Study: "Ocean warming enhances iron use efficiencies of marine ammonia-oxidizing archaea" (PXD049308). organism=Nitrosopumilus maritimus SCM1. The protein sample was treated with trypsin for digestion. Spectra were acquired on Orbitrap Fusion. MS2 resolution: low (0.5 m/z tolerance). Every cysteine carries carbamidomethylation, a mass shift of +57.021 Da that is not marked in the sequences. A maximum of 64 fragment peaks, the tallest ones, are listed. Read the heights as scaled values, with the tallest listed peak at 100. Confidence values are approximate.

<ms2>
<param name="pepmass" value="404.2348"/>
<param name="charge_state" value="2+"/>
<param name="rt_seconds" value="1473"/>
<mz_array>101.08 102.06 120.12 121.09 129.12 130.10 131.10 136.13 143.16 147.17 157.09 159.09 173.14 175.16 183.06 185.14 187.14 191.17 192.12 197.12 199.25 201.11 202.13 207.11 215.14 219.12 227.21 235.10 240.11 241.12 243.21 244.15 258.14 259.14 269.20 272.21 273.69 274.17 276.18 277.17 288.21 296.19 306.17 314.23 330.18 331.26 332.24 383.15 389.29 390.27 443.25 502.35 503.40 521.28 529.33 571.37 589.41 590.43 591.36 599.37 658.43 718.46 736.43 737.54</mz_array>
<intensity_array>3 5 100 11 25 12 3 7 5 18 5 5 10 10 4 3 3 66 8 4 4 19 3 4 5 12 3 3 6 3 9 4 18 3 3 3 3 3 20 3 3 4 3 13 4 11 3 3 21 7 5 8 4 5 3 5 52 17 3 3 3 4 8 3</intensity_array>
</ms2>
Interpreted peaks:
147.17 y1
276.18 y2
389.29 y3
502.35 y4
589.41 y5
736.43 y6
219.12 b2
306.17 b3
129.12 y1-18
258.14 y2-18
571.37 y5-18
718.46 y6-18
201.11 b2-18
288.21 b3-18
191.17 a2
120.12 imm. F
390.27 y3 13C
590.43 y5 13C
737.54 y6 13C
Candidate sequences:
  AFSLLEK (prob. 0.99)
Modified residues: none; Chemical formula: C38H62N8O11; Theoretical neutral mass: 806.4538 Da; Precursor mass error: +1.5 ppm; Backbone bonds with an ion: 6 of 6; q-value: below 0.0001; Taxon: Nitrosopumilus maritimus